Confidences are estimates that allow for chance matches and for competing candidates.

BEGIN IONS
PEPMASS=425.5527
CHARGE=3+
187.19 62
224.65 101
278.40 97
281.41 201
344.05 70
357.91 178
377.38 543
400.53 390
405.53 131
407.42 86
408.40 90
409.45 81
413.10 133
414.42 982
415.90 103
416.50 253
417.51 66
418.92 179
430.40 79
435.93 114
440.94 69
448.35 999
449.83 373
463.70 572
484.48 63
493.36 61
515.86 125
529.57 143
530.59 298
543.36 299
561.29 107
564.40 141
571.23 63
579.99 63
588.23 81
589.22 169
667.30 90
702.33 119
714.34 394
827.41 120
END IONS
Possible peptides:
  ALHTSGFLASDR (prob. 90%)
Elemental formula: C55H87N17O18
Precursor error: -4.1 ppm
Matched intensity: 48%
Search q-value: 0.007
Protein match: Moesin/ezrin/radixin homolog 1 (BEMITA_LOCUS6657, A0A9P0CD38)
Position in protein: 142-153
Protein's organism: Bemisia tabaci
Interpreted peaks:
y4^2+	224.65
y5^2+	281.41
b7^2+	357.91
b8^2+	414.42
b9-18^2+	440.94
y4	448.35
b9^2+	449.83
b10-18^2+	484.48
b10^2+	493.36
y5-18	543.36
y5	561.29
b7	714.34
b8	827.41

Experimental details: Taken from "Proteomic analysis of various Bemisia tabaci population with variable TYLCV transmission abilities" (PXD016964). Sample from Bemisia tabaci. Recorded for this sample: material: whole adult insects; medium: cotton seedlings. Enzymatic digestion was performed using trypsin. Measured on LTQ Orbitrap Velos. Fragments were measured at unit resolution, so match them within 0.5 m/z.